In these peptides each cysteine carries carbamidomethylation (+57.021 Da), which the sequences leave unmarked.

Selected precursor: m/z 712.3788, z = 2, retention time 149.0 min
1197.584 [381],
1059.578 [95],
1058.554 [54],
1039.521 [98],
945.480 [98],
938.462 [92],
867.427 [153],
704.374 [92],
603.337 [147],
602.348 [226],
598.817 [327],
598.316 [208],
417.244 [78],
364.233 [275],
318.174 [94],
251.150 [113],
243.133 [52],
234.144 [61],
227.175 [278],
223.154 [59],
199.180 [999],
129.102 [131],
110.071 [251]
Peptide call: LISATAYTWVNGK
Match confidence: 99%
Chemical formula: C66H102N16O19; Theoretical neutral mass: 1422.7507 Da; Intensity explained: 58%; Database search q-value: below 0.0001; Neutral mass: 1422.743 Da; Order not shown by the fragments: S3-A4, N11-K13
Explained peaks: y_1-H2O at 129.102 | a_2 at 199.180 | b_2 at 227.175 | y_3 at 318.174 | y_4 at 417.244 | y_5 at 603.337 | y_6 at 704.374 | y_7 at 867.427 | y_8 at 938.462 | y_9 at 1039.521 | y_11 at 1197.584

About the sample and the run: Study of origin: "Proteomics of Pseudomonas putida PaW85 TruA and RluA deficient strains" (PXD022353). The sample is from Pseudomonas putida KT2440. Sample conditions: strain: PaW85 (KT2440 isogenic); material: whole cells; genotype: rluA deletion; medium: M9 glucose + casamino acids; time: mid-log phase. The proteins underwent trypsin digestion. Instrument of acquisition: LTQ Orbitrap XL.